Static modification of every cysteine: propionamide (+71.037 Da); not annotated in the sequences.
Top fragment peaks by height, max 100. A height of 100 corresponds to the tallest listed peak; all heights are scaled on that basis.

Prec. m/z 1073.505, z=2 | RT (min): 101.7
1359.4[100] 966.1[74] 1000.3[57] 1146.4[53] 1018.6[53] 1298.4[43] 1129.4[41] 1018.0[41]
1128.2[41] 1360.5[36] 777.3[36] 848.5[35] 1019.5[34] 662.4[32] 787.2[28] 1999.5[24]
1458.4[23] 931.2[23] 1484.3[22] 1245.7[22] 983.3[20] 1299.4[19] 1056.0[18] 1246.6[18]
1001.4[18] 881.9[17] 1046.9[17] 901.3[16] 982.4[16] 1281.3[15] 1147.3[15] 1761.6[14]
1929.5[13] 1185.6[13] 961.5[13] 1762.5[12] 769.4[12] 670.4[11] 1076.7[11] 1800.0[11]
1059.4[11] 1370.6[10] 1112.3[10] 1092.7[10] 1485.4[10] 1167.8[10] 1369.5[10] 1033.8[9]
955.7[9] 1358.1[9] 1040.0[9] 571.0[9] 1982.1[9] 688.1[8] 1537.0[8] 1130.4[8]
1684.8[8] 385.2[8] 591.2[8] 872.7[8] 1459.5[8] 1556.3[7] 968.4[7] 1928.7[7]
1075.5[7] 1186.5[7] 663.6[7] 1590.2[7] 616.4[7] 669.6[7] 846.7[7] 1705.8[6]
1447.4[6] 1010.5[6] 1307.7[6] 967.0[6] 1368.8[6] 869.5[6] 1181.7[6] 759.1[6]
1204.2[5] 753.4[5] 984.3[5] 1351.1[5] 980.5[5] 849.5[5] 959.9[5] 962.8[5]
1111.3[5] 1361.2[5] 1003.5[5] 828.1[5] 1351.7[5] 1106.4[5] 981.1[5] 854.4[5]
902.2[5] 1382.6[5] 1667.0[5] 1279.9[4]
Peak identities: 385.2 b4, 591.2 y5, 662.4 y6, 663.6 y6 13C, 688.1 b7, 769.4 b8-H2O, 777.3 y7, 787.2 b8, 848.5 y8, 849.5 y8 13C, 901.3 b9, 902.2 b9 13C, 931.2 y18++, 961.5 y9, 980.5 y19++, 982.4 b10-H2O, 983.3 b10-NH3, 984.3 b10-NH3 13C, 1000.3 b10, 1001.4 b10 13C, 1018.6 y10, 1019.5 y10 13C, 1111.3 b11-NH3, 1128.2 b11, 1146.4 y11, 1147.3 y11 13C, 1185.6 b12, 1186.5 b12 13C, 1245.7 y12, 1246.6 y12 13C, 1281.3 b13-NH3, 1298.4 b13, 1299.4 b13 13C, 1359.4 y13, 1360.5 y13 13C, 1369.5 b14, 1370.6 b14 13C, 1458.4 y14, 1459.5 y14 13C, 1484.3 b15, 1485.4 b15 13C, 1684.8 b17, 1761.6 y17, 1762.5 y17 13C, 1928.7 b19, 1999.5 b20
Suggested sequence: ADVVGDMVNVQGLADAEDEAK [0.99]
Mods: none
Molecular formula: C88H144N24O36S
Calculated monoisotopic mass: 2144.9896 Da
Share of listed intensity explained: 64%
Cleavages seen: 16 of 20
Protein: FprA family A-type flavoprotein (CPZ25_007960, A0A4P9C991)
Position in protein: 362-382
Protein's organism: Eubacterium maltosivorans
Order taken from the database: A1-D2, G5-M7, D18-E19

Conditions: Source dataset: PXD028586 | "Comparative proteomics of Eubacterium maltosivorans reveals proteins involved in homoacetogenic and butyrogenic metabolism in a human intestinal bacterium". Species: Eubacterium maltosivorans. Sample conditions: material: cells; time: late exponential phase. Proteins were proteolysed with trypsin. Peptides were fragmented with CID and the spectra were recorded on LTQ Orbitrap. Expect fragment mass errors of up to 0.5 m/z.